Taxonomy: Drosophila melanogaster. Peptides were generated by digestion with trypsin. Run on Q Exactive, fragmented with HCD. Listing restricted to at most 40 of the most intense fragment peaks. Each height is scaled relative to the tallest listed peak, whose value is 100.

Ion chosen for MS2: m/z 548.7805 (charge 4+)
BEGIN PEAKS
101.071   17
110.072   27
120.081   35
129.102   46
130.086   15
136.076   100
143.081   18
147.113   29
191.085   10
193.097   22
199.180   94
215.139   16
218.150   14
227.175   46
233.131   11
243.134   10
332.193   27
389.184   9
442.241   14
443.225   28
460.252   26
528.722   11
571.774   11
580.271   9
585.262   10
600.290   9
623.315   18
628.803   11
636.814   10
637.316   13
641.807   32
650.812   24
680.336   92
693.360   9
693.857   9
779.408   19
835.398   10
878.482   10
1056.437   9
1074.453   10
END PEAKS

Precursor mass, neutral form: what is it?
It is 2191.093 Da, since (m/z − 1.00728) × 4 gives that value.

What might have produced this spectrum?
LLEDYKNEHGTIVGYQNAK [near certain]

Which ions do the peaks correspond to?
136.08,imm. Y
199.18,a2
680.34,y6
129.10,y1-H2O
227.18,b2
641.81,b11-H2O++
147.11,y1
443.23,y4-NH3
110.07,imm. H
332.19,y3
460.25,y4
650.81,b11++
779.41,y7
623.32,y5
101.07,imm. Q
215.14,internal-TI
130.09,y1-NH3
218.15,y2
442.24,y4-H2O
571.77,b9++
243.13,internal-LE
600.29,b10++

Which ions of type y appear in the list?
y1, y2, y3, y4, y5, y6 and y7.